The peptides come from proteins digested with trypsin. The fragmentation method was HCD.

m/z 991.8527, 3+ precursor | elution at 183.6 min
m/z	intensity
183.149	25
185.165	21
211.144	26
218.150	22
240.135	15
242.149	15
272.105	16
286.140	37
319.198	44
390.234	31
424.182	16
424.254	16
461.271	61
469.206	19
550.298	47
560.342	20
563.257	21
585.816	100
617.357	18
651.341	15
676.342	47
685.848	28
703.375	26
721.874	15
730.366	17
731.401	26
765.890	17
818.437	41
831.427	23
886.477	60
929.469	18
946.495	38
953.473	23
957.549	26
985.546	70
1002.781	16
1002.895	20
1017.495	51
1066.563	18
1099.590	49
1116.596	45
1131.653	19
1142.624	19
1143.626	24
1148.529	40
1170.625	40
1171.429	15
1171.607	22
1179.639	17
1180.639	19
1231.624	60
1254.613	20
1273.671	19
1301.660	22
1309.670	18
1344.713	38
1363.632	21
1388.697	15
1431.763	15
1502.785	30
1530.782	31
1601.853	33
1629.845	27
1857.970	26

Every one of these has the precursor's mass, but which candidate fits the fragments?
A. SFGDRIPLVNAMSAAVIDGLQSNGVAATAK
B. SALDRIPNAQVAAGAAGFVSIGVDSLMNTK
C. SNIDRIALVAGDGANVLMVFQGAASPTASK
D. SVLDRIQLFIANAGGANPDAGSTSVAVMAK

Answer A: SFGDRIPLVNAMSAAVIDGLQSNGVAATAK. The number of matched b and y ions is 29 for A, 1 for B, 0 for C and 1 for D.

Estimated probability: 99%
Explained peaks: int. IP-CO (183.149); int. IP (211.144); y2 (218.150); int. LQ (242.149); int. IDG (286.140); y3 (319.198); y4 (390.234); int. PLVN (424.254); y5 (461.271); b10++ (550.298); y6 (560.342); b5 (563.257); b11++ (585.816); y7 (617.357); b12++ (651.341); b6 (676.342); b13-H2O++ (685.848); b14++ (730.366); y8 (731.401); b15++ (765.890); y9 (818.437); b8 (886.477); b18++ (929.469); y10 (946.495); a9 (957.549); b9 (985.546); b10 (1099.590); y12 (1116.596); a11 (1142.624); a11 isotope (1143.626); b11 (1170.625); y13 (1231.624); a12 (1273.671); b12 (1301.660); y14 (1344.713); b13 (1388.697); a15 (1502.785); b15 (1530.782); a16 (1601.853); b16 (1629.845); b18 (1857.970)